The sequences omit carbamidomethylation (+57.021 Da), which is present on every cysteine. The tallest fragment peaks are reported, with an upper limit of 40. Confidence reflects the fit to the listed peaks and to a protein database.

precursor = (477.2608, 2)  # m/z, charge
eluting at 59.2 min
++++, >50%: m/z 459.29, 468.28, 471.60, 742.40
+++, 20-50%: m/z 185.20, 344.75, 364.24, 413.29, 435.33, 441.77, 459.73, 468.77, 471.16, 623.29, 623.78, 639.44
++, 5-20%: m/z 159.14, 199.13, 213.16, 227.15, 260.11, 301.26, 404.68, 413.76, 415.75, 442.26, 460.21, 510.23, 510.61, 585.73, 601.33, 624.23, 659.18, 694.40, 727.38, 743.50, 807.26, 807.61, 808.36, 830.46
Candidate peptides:
1. AGWEHILK (0.99)
Modifications: none
Error: -6.3 ppm
Backbone bonds with an ion: 5 of 7
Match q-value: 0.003
Protein match: Nicotinamide phosphoribosyltransferase (AB1Y20_012636, A0AB34IL64)
Residues: 85-92
Species: Prymnesium parvum
Order taken from the database: H5-I6, L7-K8
Fragment annotation:
159.14	imm W
260.11	y_2+
413.29	y_6++
441.77	y_7++
468.28	parent-H2O++
510.23	y_4+
639.44	y_5+
694.40	b_6+
808.36	y_6-NH3+

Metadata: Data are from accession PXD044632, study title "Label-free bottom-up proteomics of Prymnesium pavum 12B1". The sample was obtained from Prymnesium parvum. Experimental condition: strain: 12B1; material: lyophilized cell pellet; extract: tryptic peptides (urea/SDS lysate). Protein cleavage by trypsin. Which instrument and fragmentation? Orbitrap Fusion and CID. The fragment scans are low resolution (about ±0.5 m/z).